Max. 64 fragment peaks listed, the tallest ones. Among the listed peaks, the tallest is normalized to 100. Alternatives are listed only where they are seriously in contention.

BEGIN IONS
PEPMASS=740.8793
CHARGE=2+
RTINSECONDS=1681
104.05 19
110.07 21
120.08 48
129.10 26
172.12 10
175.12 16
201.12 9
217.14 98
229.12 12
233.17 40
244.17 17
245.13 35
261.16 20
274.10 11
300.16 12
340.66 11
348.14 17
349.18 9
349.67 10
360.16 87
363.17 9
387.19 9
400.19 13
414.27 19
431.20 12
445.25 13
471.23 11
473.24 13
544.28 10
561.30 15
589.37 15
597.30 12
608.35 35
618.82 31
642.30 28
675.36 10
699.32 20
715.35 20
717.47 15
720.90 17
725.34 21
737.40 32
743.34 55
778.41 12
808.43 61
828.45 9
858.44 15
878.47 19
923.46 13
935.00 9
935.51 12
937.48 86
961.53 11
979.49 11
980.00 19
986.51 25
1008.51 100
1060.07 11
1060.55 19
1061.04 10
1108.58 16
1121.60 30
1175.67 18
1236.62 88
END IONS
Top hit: MIDLAEAEGTKFR
Confidence: near certain
Mods: none | Elemental formula: C64H105N17O21S | Calculated mass: 1479.7392 Da | Cleavages seen: 9 of 12 | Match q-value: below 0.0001 | From protein: Kynurenine 3-monooxygenase (kmo, F0RAN6) | Protein positions: 114-126 | Protein's organism: Cellulophaga lytica | Order not shown by the fragments: G9-F12
Explained peaks: imm. M at 104.05 | imm. F at 120.08 | y1 at 175.12 | internal ID-CO at 201.12 | a2 at 217.14 | internal ID at 229.12 | b2 at 245.13 | internal DLA at 300.16 | b3 at 360.16 | a4 at 445.25 | b4 at 473.24 | b5 at 544.28 | y10 2+ at 561.30 | y5 at 608.35 | y11 2+ at 618.82 | y12 2+ at 675.36 | y6 at 737.40 | y7 at 808.43 | y8 at 937.48 | y9 at 1008.51 | y10 at 1121.60 | y11 at 1236.62

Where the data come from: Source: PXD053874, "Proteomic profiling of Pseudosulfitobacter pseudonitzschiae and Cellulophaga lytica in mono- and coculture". Organisms in this study: Cellulophaga lytica and Pseudosulfitobacter pseudonitzschiae. Experimental condition: material: cells from agar colonies; medium: RMAR agar (1.2% agar). Proteolytic enzyme: trypsin. Which instrument and fragmentation? Orbitrap Exploris 480 and HCD.